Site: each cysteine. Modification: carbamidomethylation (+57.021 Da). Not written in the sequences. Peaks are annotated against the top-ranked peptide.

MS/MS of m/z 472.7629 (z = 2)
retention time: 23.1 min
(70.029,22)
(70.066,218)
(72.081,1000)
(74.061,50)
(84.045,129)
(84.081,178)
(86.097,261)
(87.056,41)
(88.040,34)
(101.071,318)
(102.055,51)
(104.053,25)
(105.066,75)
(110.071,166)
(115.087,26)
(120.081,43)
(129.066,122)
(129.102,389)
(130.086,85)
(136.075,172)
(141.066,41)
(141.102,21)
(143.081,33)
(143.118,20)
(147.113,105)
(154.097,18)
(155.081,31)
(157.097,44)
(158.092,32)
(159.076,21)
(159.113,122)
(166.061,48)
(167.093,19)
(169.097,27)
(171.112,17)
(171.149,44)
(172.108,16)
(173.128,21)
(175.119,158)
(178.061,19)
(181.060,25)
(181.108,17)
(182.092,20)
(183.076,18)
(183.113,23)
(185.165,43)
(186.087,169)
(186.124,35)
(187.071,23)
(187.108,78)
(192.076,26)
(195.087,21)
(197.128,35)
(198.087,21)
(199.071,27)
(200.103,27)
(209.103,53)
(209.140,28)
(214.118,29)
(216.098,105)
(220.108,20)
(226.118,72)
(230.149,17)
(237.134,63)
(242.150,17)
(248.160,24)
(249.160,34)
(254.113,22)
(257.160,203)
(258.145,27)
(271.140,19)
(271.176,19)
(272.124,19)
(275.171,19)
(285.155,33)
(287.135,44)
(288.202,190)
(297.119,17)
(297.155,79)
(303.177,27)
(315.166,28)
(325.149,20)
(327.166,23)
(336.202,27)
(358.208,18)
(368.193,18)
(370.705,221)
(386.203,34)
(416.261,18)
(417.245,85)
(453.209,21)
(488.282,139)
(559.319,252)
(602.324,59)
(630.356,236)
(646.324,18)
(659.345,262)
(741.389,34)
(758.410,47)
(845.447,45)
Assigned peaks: imm. V = 72.081 | imm. Q = 101.071 | imm. L/I = 86.097 | y(5) = 559.319 | y(6) = 630.356 | y(7)-H2O++ = 370.705 | y(2) = 288.202 | y(1) = 175.119 | y(4) = 488.282 | imm. E-H2O = 84.045 | a(2) = 159.113 | internal SQ = 216.098 | y(3) = 417.245 | b(3)-H2O = 297.155 | b(2) = 187.108 | imm. E = 102.055 | y(7) = 758.410 | y(8) = 845.447 | internal SQA = 287.135 | y(7)-NH3 = 741.389 | b(4) = 386.203 | internal AA = 143.081 | y(1)-NH3 = 158.092 | internal AAA = 214.118 | b(3) = 315.166 | b(2)-H2O = 169.097 | internal QA = 200.103 | internal AA-CO = 115.087 | internal AAE-H2O = 254.113 | internal SQ-H2O = 198.087 | y(2)-NH3 = 271.176 | internal AAE = 272.124 | internal QAA = 271.140 | a(4) = 358.208 | b(4)-H2O = 368.193 | internal QA-CO = 172.108
Match: VSQAAAELR, probability 99%
Mods: none; Calculated monoisotopic mass: 943.5087 Da; Precursor error: +2.7 ppm; Share of listed intensity explained: 52%; From protein: Guanine nucleotide-binding protein subunit gamma (si:ch211-286b5.5, A0A671TKW1); Location: 31-39; Neutral mass: 943.511 Da; Residues the ladder does not order: none

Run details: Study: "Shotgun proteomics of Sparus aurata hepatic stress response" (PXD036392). Material from Sparus aurata was analysed. Sample details: material: liver; trial: overcrowding; time: 54 days. The peptides result from digestion with trypsin. Source instrument: Q Exactive.